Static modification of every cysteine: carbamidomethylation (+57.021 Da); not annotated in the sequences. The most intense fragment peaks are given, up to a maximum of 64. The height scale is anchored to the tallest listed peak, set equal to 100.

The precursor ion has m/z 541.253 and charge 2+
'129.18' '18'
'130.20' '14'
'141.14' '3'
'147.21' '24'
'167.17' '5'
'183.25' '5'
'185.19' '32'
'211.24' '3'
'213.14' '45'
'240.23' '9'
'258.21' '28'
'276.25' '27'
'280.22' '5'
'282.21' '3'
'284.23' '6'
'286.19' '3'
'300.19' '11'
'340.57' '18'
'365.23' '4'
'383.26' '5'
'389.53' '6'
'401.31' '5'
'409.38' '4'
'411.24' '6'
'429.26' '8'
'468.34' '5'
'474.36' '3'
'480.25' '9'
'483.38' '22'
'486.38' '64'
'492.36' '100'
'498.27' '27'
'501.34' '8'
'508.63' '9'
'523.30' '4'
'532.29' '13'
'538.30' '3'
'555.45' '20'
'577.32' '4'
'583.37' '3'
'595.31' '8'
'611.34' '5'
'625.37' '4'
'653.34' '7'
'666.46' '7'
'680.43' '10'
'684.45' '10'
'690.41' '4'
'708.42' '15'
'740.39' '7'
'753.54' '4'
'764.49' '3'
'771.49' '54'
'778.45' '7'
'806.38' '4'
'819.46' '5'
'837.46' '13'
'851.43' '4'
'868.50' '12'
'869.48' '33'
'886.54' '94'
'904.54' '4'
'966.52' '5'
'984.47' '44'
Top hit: M(ox)T(ph)GLPLPEK
Posterior probability: 75%
Also possible: -
Measured neutral mass: 1080.491 Da
Assignments:
mz,ion
129.18,y1-H2O
147.21,y1
258.21,y2-H2O
276.25,y2
401.31,b4-H3PO4
486.38,y4
492.36,p-H3PO4^2
498.27,b5-H3PO4
532.29,p-H2O^2
583.37,y5
611.34,b6-H3PO4
708.42,b7-H3PO4
753.54,y7
778.45,a7
806.38,b7
837.46,b8-H3PO4

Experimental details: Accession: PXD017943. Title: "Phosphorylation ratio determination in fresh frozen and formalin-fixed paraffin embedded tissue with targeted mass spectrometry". The material is from Homo sapiens. Instrument used: Orbitrap Fusion Lumos. Fragment masses are of low resolution, good to about 0.5 m/z.